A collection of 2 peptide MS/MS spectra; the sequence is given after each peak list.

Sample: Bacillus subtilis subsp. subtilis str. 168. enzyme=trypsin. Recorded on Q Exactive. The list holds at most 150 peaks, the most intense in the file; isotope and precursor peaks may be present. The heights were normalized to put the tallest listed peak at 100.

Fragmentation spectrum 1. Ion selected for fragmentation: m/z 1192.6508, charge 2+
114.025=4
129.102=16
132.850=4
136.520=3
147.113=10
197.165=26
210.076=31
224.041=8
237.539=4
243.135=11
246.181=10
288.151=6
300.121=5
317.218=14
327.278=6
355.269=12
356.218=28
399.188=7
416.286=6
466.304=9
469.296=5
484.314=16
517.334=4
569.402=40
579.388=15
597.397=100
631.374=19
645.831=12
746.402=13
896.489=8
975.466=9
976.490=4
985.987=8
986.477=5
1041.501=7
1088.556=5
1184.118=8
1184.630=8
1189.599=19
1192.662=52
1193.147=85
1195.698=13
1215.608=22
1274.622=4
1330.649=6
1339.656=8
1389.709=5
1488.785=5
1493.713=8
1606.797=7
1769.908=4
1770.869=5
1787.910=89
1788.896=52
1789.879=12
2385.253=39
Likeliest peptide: KLLEIPSDVTVTLNDN(deam)NTVAVK
Posterior probability: 95%
Molecular formula: C104H178N26O37
Explained peaks: 129.102 (y1-H2O) | 147.113 (y1) | 243.135 (internal LE) | 246.181 (y2) | 300.121 (internal PSD) | 317.218 (y3) | 327.278 (a3) | 355.269 (b3) | 356.218 (internal LLE) | 399.188 (internal PSDV) | 416.286 (y4) | 466.304 (b4-H2O) | 484.314 (b4) | 517.334 (y5) | 569.402 (a5) | 579.388 (b5-H2O) | 597.397 (b5) | 631.374 (y6) | 746.402 (y7) | 975.466 (y9) | 976.490 (b18-NH3^2) | 1088.556 (y10) | 1184.118 (p-NH3^2) | 1184.630 (p-NH3^2 isotope) | 1189.599 (y11) | 1195.698 (b11) | 1389.709 (y13) | 1488.785 (y14) | 1769.908 (y17-H2O) | 1770.869 (y17-NH3) | 1787.910 (y17)

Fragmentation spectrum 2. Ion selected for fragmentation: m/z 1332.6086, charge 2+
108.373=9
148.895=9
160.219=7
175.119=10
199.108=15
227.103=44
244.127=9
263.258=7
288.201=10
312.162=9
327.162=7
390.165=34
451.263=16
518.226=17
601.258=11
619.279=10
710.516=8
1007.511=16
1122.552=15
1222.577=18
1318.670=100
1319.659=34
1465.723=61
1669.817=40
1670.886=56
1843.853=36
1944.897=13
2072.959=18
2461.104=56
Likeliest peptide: MAPEYGATC[+71.0371]GFFPVDEEALNYLR
Posterior probability: 90%
Explained peaks: 175.119 (y1) | 199.108 (internal PE-CO) | 227.103 (internal PE) | 288.201 (y2) | 390.165 (internal PEY) | 451.263 (y3) | 1007.511 (y8) | 1122.552 (y9) | 1318.670 (y11) | 1465.723 (y12) | 1669.817 (y14) | 1843.853 (y15) | 1944.897 (y16) | 2072.959 (y18)